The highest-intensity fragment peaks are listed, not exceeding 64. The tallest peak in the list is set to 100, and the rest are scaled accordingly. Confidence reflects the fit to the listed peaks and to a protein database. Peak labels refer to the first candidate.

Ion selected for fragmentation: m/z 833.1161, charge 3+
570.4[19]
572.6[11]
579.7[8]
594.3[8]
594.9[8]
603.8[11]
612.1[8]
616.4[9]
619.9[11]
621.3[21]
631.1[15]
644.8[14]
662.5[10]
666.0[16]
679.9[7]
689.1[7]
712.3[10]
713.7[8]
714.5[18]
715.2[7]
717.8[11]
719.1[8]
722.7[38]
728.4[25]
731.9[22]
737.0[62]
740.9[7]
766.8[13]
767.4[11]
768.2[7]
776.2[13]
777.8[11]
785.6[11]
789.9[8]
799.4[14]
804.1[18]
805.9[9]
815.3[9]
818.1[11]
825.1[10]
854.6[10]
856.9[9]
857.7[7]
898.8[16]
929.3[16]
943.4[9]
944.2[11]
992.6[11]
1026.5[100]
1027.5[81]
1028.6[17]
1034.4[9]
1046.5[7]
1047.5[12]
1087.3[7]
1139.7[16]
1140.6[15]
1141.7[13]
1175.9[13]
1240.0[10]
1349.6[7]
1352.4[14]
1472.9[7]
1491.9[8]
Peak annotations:
714.5: y6
929.3: y9
1026.5: y10
1139.7: y11
570.4: y11^2+
619.9: y12^2+
631.1: b5
679.9: b13^2+
856.9: b17^2+
992.6: b20^2+
767.4: y7-18
715.2: b6-17
943.4: b8-18
621.3: b12-18^2+
1047.5: b21-18^2+
1027.5: y10 13C
What it could be:
* RSEEETKTAGGIVLPGSAAEKPNR (prob. 90%)
Modified residues: none; Elemental formula: C104H177N33O38; Monoisotopic mass: 2496.2932 Da; Error: +13.3 ppm; Matched intensity: 38%; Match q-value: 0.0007

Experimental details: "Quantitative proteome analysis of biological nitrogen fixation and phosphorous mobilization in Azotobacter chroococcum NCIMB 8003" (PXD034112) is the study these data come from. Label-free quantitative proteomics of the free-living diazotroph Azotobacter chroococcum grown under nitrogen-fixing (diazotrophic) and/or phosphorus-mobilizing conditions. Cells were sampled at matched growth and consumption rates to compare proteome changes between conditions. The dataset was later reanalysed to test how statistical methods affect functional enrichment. Sample details: organism: Azotobacter chroococcum; strain: NCIMB 8003; material: cells. Protease for the digest: trypsin. Tandem mass spectra were obtained on Orbitrap Fusion by means of CID fragmentation. Fragment tolerance: 0.5 m/z.